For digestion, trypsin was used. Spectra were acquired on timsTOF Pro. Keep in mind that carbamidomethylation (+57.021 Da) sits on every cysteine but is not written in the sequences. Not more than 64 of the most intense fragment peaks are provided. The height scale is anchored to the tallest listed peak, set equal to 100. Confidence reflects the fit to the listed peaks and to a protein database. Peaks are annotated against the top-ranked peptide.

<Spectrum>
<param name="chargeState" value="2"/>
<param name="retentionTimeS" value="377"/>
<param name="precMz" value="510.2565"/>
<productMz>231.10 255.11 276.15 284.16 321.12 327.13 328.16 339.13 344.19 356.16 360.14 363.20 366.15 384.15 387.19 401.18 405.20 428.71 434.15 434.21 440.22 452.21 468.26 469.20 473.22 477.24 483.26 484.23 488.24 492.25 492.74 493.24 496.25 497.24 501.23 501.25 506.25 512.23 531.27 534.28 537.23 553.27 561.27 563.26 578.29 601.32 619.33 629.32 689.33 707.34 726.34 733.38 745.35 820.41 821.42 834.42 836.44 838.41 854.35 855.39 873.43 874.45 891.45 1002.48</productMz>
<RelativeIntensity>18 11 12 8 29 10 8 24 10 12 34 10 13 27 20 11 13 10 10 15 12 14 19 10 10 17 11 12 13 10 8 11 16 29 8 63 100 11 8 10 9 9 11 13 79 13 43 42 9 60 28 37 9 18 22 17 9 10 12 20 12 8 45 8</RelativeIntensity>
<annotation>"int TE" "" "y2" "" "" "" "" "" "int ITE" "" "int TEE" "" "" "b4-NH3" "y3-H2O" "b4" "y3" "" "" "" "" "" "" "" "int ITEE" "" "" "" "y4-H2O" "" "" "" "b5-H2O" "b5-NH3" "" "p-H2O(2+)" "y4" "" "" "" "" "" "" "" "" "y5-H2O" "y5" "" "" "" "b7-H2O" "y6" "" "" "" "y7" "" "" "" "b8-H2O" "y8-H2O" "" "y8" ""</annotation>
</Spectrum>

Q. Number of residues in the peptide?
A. Peptide length = 9 residues.

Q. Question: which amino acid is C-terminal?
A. Lysine, i.e. K.

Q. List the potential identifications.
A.
#1 QGTNITEEK (99%)

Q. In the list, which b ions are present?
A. b4.

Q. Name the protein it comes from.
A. EF-hand domain-containing protein (EDS130_LOCUS13388, A0A814EI58, Adineta ricciae), residues 163 to 171; it is shared, with other genes numbering 1.

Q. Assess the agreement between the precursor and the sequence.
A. The mass error is +5.2 ppm, as the calculated m/z is 510.2538.